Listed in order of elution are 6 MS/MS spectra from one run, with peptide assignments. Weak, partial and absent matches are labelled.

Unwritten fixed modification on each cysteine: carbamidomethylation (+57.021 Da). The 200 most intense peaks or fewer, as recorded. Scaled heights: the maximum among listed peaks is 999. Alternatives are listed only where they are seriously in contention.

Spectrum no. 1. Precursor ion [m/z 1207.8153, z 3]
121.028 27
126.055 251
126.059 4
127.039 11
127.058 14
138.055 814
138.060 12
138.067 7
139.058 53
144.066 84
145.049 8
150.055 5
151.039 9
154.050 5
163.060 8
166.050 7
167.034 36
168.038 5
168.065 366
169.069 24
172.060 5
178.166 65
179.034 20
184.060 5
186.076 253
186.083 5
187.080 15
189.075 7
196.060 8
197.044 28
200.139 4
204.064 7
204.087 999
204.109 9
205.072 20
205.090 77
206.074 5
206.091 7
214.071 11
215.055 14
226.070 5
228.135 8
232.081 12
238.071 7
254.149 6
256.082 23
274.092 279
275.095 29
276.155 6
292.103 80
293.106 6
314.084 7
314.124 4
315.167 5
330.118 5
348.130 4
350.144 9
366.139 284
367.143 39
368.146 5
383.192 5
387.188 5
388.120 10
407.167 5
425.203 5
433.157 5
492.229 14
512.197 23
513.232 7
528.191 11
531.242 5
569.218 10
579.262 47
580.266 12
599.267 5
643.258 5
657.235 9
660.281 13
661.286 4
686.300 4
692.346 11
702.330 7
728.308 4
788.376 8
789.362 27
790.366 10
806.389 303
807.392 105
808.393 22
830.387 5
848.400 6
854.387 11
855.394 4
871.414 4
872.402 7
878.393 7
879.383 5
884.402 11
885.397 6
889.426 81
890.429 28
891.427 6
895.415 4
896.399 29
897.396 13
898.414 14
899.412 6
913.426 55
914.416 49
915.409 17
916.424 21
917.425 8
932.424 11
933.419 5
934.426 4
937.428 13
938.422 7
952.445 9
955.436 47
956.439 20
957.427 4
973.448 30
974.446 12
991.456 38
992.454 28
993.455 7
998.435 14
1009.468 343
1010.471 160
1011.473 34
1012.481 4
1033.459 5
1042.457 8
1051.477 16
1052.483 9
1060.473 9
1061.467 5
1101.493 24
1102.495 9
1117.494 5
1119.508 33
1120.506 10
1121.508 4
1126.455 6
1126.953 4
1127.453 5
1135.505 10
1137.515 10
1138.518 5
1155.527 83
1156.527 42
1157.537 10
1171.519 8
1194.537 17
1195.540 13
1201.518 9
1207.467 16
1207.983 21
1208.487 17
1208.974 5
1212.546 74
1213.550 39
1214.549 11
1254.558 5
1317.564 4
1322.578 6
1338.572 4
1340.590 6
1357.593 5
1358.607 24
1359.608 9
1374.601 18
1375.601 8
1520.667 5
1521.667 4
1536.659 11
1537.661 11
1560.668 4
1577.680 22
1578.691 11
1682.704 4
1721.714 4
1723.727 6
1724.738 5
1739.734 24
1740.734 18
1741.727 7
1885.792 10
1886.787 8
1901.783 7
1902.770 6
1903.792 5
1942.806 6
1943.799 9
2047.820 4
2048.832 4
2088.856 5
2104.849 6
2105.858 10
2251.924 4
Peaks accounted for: 492.229 (y4), 579.262 (y5 +S), 692.346 (y6 +I), 660.281 (b6), 387.188 (y3-H2O), 138.055 (HexNAc fragment oxonium), 144.066 (HexNAc fragment oxonium), 168.065 (HexNAc-2H2O oxonium), 186.076 (HexNAc-H2O oxonium), 204.087 (HexNAc oxonium), 274.092 (NeuAc-H2O oxonium), 292.103 (NeuAc oxonium), 366.139 (HexHexNAc oxonium), 512.197 (HexHexNAcFuc oxonium), 528.191 (Hex2HexNAc oxonium), 806.389 (Y0), 1009.468 (Y1), 1155.527 (Y1+Fuc), 1212.546 (Y2), 1358.607 (Y2+Fuc), 1374.601 (Y3), 1536.659 (Y4), 433.157 (int(SSEE)), 139.058 (HexNAc fragment oxonium isotope), 169.069 (HexNAc-2H2O oxonium isotope), 187.080 (HexNAc-H2O oxonium isotope), 205.090 (HexNAc oxonium isotope), 206.091 (HexNAc oxonium 2nd isotope), 275.095 (NeuAc-H2O oxonium isotope), 293.106 (NeuAc oxonium isotope), 367.143 (HexHexNAc oxonium isotope), 368.146 (HexHexNAc oxonium 2nd isotope), 580.266 (y5 isotope), 661.286 (b6 isotope), 807.392 (Y0 isotope), 808.393 (Y0 2nd isotope), 1010.471 (Y1 isotope), 1011.473 (Y1 2nd isotope), 1012.481 (Y1 3rd isotope), 1156.527 (Y1+Fuc isotope), 1157.537 (Y1+Fuc 2nd isotope), 1213.550 (Y2 isotope), 1214.549 (Y2 2nd isotope), 1359.608 (Y2+Fuc isotope), 1375.601 (Y3 isotope), 1537.661 (Y4 isotope)
Likeliest peptide: NISSEEK plus an N-glycan near 2815 Da; its composition is open
Match confidence: strong

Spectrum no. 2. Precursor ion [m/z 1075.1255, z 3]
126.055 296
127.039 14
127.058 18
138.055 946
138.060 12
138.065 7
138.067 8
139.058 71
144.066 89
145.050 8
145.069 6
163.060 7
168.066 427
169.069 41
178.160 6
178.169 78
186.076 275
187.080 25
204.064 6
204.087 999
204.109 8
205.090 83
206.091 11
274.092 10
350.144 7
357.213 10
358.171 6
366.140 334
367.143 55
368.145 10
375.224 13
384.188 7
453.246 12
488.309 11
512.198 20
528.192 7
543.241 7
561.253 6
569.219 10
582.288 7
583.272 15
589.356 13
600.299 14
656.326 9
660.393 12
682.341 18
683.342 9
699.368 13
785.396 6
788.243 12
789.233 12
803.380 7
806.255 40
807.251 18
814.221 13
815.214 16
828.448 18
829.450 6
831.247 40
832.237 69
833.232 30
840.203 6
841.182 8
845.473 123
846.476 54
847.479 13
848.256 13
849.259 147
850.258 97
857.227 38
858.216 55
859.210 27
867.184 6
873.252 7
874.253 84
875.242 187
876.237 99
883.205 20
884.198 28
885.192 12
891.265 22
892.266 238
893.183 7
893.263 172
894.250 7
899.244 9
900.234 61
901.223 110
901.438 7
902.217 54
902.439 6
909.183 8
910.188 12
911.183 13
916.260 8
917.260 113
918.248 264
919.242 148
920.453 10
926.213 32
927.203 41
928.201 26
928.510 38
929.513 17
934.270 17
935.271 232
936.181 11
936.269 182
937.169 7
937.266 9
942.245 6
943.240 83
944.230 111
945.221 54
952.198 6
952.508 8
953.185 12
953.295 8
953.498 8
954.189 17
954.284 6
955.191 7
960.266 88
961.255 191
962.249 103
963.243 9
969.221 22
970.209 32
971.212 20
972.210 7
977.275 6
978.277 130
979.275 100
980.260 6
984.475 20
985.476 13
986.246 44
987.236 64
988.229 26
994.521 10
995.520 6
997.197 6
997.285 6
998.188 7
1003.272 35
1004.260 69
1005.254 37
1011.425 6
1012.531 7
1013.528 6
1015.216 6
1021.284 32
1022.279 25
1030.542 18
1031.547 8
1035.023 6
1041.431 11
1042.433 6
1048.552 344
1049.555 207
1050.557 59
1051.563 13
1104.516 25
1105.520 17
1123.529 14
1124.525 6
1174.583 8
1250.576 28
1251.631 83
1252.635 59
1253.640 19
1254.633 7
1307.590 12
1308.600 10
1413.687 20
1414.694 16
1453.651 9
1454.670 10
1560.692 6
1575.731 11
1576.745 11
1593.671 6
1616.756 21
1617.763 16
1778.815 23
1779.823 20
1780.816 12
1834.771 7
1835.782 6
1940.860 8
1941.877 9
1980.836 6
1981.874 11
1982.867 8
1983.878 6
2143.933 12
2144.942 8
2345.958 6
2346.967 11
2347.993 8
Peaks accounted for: 375.224 (y3 +EVK), 488.309 (y4 +I), 589.356 (y5 +T), 660.393 (y6 +A), 600.299 (b6), 699.368 (b7 +V), 357.213 (y3-H2O), 453.246 (b5-H2O), 583.272 (b6-NH3), 682.341 (b7-NH3), 138.055 (HexNAc fragment oxonium), 144.066 (HexNAc fragment oxonium), 168.066 (HexNAc-2H2O oxonium), 186.076 (HexNAc-H2O oxonium), 204.087 (HexNAc oxonium), 366.140 (HexHexNAc oxonium), 512.198 (HexHexNAcFuc oxonium), 845.473 (Y0), 1048.552 (Y1), 1251.631 (Y2), 1413.687 (Y3), 1575.731 (Y4), 145.069 (HexNAc fragment oxonium isotope), 169.069 (HexNAc-2H2O oxonium isotope), 187.080 (HexNAc-H2O oxonium isotope), 205.090 (HexNAc oxonium isotope), 206.091 (HexNAc oxonium 2nd isotope), 367.143 (HexHexNAc oxonium isotope), 368.145 (HexHexNAc oxonium 2nd isotope), 683.342 (b7-NH3 isotope), 846.476 (Y0 isotope), 847.479 (Y0 2nd isotope), 1049.555 (Y1 isotope), 1050.557 (Y1 2nd isotope), 1051.563 (Y1 3rd isotope), 1252.635 (Y2 isotope), 1253.640 (Y2 2nd isotope), 1254.633 (Y2 3rd isotope), 1414.694 (Y3 isotope), 1576.745 (Y4 isotope)
Likeliest peptide: AN[Glycan:HexNAc7Hex5Fuc1]ATIEVK
Match confidence: strong
Order taken from the database: A1-N2

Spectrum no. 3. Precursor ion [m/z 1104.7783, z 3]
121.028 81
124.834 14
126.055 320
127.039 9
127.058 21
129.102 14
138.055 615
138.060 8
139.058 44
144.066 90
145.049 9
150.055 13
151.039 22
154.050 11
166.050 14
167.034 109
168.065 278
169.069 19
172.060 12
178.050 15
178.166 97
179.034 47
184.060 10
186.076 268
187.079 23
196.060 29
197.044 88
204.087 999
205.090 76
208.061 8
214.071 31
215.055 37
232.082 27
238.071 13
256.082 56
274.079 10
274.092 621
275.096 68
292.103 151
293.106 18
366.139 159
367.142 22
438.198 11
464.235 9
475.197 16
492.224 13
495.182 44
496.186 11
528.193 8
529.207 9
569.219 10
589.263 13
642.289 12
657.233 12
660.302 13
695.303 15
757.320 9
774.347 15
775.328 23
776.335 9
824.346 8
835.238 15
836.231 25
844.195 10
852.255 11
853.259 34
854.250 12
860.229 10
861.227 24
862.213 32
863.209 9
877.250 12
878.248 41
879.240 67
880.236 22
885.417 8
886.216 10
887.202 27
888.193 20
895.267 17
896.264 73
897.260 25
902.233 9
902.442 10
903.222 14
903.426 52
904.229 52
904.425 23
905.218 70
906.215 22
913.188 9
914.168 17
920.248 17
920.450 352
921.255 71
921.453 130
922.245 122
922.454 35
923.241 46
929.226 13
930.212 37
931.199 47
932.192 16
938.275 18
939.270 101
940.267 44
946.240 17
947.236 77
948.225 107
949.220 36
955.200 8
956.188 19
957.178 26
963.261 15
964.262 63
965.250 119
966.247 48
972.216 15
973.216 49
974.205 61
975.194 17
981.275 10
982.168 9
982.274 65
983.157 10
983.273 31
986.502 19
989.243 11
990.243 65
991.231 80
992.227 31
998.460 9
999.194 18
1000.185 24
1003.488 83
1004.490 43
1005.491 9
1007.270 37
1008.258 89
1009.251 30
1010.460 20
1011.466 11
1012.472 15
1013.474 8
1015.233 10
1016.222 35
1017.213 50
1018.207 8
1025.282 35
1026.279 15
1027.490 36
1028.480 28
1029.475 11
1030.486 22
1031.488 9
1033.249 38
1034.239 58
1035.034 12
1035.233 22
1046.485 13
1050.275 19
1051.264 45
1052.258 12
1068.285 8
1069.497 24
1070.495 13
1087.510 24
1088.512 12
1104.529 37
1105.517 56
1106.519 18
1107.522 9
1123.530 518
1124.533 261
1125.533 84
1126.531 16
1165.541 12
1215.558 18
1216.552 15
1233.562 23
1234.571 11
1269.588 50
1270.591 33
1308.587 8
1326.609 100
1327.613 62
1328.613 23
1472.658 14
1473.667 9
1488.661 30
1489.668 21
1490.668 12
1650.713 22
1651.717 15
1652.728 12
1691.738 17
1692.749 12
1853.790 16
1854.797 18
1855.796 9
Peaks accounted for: nothing assigned
Likeliest peptide: no reliable match

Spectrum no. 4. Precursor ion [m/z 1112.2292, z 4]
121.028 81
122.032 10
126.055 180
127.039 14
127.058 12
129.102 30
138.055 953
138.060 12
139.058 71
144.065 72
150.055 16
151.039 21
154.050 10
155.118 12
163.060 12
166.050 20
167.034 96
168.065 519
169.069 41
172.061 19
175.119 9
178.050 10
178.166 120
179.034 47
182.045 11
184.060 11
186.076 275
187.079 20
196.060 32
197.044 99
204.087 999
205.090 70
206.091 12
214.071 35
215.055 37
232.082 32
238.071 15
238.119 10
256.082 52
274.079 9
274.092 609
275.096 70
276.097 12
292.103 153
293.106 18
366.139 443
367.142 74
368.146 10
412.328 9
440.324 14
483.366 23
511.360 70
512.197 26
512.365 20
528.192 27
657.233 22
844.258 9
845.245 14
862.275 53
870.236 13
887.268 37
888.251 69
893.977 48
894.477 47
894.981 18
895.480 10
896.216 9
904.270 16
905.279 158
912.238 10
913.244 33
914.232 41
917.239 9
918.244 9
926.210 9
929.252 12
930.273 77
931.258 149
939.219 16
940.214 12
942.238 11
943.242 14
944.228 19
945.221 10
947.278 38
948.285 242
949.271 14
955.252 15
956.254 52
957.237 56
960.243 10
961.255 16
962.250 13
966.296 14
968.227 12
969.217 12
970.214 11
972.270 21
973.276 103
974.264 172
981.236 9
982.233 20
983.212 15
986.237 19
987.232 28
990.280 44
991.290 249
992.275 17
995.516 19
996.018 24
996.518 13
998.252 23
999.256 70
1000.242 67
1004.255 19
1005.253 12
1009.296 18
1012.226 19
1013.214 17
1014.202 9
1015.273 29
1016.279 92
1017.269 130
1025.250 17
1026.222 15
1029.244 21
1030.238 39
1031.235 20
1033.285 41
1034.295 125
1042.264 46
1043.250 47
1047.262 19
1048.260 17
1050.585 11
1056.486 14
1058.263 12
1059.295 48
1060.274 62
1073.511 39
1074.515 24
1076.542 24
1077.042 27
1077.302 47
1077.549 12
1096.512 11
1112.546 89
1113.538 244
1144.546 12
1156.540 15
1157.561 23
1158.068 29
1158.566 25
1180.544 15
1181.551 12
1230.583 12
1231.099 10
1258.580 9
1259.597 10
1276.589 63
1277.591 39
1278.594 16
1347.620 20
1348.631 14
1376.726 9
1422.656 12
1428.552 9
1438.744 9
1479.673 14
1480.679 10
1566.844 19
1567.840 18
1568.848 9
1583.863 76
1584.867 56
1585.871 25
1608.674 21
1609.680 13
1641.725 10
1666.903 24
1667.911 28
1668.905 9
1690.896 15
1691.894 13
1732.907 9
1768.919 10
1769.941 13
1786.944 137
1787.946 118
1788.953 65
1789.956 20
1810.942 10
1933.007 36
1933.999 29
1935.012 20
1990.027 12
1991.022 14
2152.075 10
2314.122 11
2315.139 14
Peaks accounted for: nothing assigned
Likeliest peptide: not identified

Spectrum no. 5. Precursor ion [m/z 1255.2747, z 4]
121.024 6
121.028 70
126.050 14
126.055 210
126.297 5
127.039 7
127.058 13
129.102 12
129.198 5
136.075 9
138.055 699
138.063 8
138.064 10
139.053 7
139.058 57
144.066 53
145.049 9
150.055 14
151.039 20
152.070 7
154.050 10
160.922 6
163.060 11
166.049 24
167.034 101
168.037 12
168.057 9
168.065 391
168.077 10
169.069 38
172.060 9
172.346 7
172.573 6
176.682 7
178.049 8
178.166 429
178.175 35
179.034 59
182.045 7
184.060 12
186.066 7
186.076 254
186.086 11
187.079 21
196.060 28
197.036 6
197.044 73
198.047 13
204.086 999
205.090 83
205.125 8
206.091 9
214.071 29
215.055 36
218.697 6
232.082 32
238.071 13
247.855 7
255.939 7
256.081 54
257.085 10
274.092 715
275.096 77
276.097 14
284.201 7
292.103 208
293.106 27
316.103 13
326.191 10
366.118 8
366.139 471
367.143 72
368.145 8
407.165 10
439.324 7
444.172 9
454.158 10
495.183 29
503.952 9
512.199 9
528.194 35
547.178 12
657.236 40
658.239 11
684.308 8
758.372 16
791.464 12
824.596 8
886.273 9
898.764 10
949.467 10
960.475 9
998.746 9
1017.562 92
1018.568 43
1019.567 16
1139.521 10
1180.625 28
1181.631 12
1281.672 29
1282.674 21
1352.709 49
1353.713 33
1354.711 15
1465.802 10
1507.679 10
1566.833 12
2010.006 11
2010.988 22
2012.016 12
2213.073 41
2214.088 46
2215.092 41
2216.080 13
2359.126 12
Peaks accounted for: 791.464 (y7), 1017.562 (y9 +PE), 1180.625 (y10 +Y), 1281.672 (y11 +T), 1352.709 (y12 +A), 1566.833 (y14 +TI), 129.102 (y1-H2O), 138.055 (HexNAc fragment oxonium), 144.066 (HexNAc fragment oxonium), 168.065 (HexNAc-2H2O oxonium), 186.076 (HexNAc-H2O oxonium), 204.086 (HexNAc oxonium), 274.092 (NeuAc-H2O oxonium), 292.103 (NeuAc oxonium), 366.139 (HexHexNAc oxonium), 528.194 (Hex2HexNAc oxonium), 657.236 (HexHexNAcNeuAc oxonium), 2010.006 (Y0), 2213.073 (Y1), 2359.126 (Y1+Fuc), 186.086 (int(NA)), 169.069 (HexNAc-2H2O oxonium isotope), 187.079 (HexNAc-H2O oxonium isotope), 205.090 (HexNAc oxonium isotope), 275.096 (NeuAc-H2O oxonium isotope), 276.097 (NeuAc-H2O oxonium 2nd isotope), 293.106 (NeuAc oxonium isotope), 367.143 (HexHexNAc oxonium isotope), 368.145 (HexHexNAc oxonium 2nd isotope), 658.239 (HexHexNAcNeuAc oxonium isotope), 1018.568 (y9 isotope), 1019.567 (y9 2nd isotope), 1181.631 (y10 isotope), 1282.674 (y11 isotope), 1353.713 (y12 isotope), 1354.711 (y12 2nd isotope), 2214.088 (Y1 isotope), 2215.092 (Y1 2nd isotope), 2216.080 (Y1 3rd isotope)
Likeliest peptide: EEN[Glycan:HexNAc5Hex6Fuc1NeuAc3]ATIATYPEFGVLDLK as its M+1 isotope
Match confidence: strong
Taxon: Mus musculus
Order taken from the database: E1-A4, T5-I6, P10-E11, F12-K18

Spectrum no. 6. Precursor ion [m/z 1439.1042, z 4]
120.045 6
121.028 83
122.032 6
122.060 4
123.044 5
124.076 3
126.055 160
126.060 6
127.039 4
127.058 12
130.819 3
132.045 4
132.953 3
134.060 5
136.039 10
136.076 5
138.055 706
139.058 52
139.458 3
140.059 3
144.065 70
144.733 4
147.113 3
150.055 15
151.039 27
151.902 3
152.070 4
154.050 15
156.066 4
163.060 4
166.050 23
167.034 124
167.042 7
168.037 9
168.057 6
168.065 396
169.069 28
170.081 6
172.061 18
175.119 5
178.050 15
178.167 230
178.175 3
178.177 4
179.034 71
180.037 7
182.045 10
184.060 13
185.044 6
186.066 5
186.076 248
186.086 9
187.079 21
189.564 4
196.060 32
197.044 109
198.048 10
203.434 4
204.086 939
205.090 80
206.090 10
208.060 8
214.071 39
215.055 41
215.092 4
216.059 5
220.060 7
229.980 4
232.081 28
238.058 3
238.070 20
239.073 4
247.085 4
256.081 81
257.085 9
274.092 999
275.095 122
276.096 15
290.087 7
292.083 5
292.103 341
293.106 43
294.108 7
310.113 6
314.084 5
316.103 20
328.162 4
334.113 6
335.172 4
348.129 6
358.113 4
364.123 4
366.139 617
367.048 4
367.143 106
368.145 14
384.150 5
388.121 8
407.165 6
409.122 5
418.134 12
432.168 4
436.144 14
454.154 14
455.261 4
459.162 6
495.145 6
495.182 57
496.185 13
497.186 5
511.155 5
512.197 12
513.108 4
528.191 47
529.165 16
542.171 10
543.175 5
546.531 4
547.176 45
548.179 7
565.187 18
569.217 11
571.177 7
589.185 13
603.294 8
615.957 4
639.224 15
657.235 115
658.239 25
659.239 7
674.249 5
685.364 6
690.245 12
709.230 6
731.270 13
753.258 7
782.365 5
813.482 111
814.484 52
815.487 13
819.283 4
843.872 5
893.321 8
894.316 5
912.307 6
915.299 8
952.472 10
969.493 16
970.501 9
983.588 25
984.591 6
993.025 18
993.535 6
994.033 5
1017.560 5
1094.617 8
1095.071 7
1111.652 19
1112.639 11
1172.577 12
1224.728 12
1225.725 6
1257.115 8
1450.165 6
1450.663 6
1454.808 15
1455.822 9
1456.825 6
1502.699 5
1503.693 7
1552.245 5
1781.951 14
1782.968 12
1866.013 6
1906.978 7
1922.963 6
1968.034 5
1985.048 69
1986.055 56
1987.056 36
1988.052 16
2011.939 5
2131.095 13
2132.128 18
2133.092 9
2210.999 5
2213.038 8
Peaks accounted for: 813.482 (y9), 983.588 (y11 +GI), 1111.652 (y12 +Q), 1224.728 (y13 +I), 1454.808 (y15 +TE), 969.493 (b9), 138.055 (HexNAc fragment oxonium), 144.065 (HexNAc fragment oxonium), 168.065 (HexNAc-2H2O oxonium), 186.076 (HexNAc-H2O oxonium), 204.086 (HexNAc oxonium), 274.092 (NeuAc-H2O oxonium), 292.103 (NeuAc oxonium), 366.139 (HexHexNAc oxonium), 512.197 (HexHexNAcFuc oxonium), 528.191 (Hex2HexNAc oxonium), 657.235 (HexHexNAcNeuAc oxonium), 993.025 (Y1²⁺), 1781.951 (Y0), 1985.048 (Y1), 2131.095 (Y1+Fuc), 186.086 (int(QG)), 139.058 (HexNAc fragment oxonium isotope), 169.069 (HexNAc-2H2O oxonium isotope), 187.079 (HexNAc-H2O oxonium isotope), 205.090 (HexNAc oxonium isotope), 275.095 (NeuAc-H2O oxonium isotope), 276.096 (NeuAc-H2O oxonium 2nd isotope), 293.106 (NeuAc oxonium isotope), 294.108 (NeuAc oxonium 2nd isotope), 367.143 (HexHexNAc oxonium isotope), 368.145 (HexHexNAc oxonium 2nd isotope), 658.239 (HexHexNAcNeuAc oxonium isotope), 659.239 (HexHexNAcNeuAc oxonium 2nd isotope), 814.484 (y9 isotope), 815.487 (y9 2nd isotope), 970.501 (b9 isotope), 984.591 (y11 isotope), 993.535 (Y1²⁺ isotope), 994.033 (Y1²⁺ 2nd isotope), 1225.725 (y13 isotope), 1455.822 (y15 isotope), 1456.825 (y15 2nd isotope), 1782.968 (Y0 isotope), 1986.055 (Y1 isotope), 1987.056 (Y1 2nd isotope), 1988.052 (Y1 3rd isotope)
Likeliest peptide: NNVTEIQGIPGAASGLIK with an N-glycan of about 3971 Da, composition not settled
Match confidence: strong

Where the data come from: Conditions of this sample: organism: Mus musculus; material: brain; treatment: untreated; extract: C18 desalting, MAX then HILIC glycopeptide enrichment. Digestion of the proteins employed trypsin. Spectra were acquired by HCD fragmentation; the instrument was Orbitrap Fusion Lumos.